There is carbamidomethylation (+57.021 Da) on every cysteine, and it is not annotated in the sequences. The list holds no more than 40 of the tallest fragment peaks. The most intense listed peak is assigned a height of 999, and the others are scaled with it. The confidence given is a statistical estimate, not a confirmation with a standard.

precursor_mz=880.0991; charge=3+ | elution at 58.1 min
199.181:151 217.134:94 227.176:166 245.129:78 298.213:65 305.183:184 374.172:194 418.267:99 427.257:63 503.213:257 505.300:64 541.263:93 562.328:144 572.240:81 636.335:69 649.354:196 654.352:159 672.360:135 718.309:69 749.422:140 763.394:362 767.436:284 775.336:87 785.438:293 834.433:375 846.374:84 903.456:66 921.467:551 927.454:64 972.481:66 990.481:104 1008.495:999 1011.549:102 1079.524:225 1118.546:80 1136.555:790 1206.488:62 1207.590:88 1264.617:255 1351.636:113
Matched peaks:
m/z 305.183: y3
m/z 418.267: y4
m/z 505.300: y5
m/z 649.354: y7
m/z 763.394: y8
m/z 834.433: y9
m/z 921.467: y10
m/z 1008.495: y11
m/z 1079.524: y12
m/z 1136.555: y13
m/z 1207.590: y14
m/z 1264.617: y15
m/z 1351.636: y16
m/z 227.176: b2
m/z 298.213: b3
m/z 427.257: b4
m/z 672.360: b7
m/z 785.438: b8
m/z 903.456: y10-18
m/z 990.481: y11-18
m/z 1118.546: y13-18
m/z 654.352: b7-18
m/z 767.436: b8-18
m/z 1011.549: b10-18
m/z 199.181: a2
m/z 217.134: int(PF-28)
m/z 245.129: int(PF)
m/z 374.172: int(PFE)
m/z 503.213: int(PFEE)
Top hit: LLAETGSLPFEESGAGASSANSGSIGTK (confidence 0.99)
Modified residues: none; Elemental formula: C111H180N30O44; Monoisotopic mass: 2637.2770 Da; Mass error: -0.6 ppm; Share of listed intensity explained: 87%; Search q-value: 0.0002; From protein: TATA-binding protein-associated factor (TAF14, A0A1D8PH31); Position in protein: 135-162

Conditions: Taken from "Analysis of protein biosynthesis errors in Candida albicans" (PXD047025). The sample was taken from Candida albicans. The study develops mass spectrometry and bioinformatics pipelines to detect low-level amino acid misincorporation across the Candida albicans proteome. It compares a wild-type strain with an engineered strain that misincorporates leucine at high levels at CUG codons. Each lysate was split into 8 gel fractions, and the fractions were reinjected using exclusion lists. Experimental condition: strain: T0; genotype: wild type; material: cells; medium: YPD; time: exponential phase (OD 1.0-1.5). The proteins underwent trypsin digestion. The data come from Q Exactive.